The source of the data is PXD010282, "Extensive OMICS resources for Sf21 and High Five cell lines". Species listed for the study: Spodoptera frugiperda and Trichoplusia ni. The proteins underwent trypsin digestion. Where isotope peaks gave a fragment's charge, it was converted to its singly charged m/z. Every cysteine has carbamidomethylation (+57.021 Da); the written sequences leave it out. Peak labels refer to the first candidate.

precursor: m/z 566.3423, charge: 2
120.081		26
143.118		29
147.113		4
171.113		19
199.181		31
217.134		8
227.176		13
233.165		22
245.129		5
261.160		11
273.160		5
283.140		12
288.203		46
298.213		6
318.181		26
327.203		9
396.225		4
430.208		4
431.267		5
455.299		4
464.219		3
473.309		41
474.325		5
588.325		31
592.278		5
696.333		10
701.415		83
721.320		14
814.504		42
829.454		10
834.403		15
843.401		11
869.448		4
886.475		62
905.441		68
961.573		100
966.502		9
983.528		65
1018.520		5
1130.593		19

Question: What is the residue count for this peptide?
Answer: Its length is 10 residues.

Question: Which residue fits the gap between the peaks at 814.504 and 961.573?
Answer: The distance between the peaks is 147.069, which fits the residue mass of phenylalanine (F), 147.068.

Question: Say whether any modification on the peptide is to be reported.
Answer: No reportable modification.

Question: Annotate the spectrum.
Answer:
y1 147.113
y4 473.309
y6 701.415
y7 814.504
y8 961.573
b2 171.113
b3 318.181
b4 431.267
y4-H2O 455.299
a2 143.118
int(II-CO) 199.181
int(II) 227.176
int(FI-CO) 233.165
int(FI) 261.160
int(PTK) 327.203
Imm-F 120.081

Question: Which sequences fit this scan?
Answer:
* AVFIIDPTKK | confident

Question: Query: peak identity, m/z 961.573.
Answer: m/z 961.573 represents y8, namely the last 8 residues (FIIDPTKK), charge 1+.